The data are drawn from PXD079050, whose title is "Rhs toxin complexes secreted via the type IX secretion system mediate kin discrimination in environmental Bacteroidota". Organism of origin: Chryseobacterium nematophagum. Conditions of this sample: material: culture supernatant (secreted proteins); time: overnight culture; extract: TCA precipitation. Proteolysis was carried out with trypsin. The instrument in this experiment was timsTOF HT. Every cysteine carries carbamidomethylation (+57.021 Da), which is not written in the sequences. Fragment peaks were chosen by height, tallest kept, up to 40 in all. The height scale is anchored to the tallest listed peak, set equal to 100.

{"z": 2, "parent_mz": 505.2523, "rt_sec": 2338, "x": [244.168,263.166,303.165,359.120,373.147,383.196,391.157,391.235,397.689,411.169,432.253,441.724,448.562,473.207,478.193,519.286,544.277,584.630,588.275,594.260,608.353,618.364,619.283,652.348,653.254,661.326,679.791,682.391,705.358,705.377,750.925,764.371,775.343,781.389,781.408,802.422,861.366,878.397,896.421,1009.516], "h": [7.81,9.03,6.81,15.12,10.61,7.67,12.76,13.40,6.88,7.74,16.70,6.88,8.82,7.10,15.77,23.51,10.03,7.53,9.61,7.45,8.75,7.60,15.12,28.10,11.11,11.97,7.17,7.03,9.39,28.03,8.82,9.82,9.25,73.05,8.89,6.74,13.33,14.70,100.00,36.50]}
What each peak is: 244.17 = y2, 391.24 = y3, 652.35 = y5, 781.39 = y6, 896.42 = y7, 619.28 = b5, 764.37 = y6-NH3, 878.40 = y7-H2O, 359.12 = int(DEN)
Best match: LDENFFPK
Certainty: 0.99
Could also be: n/a
Elemental formula: C48H68N10O14
Share of listed intensity explained: 44%
Residues whose order the peaks leave open: N4-F5, P7-K8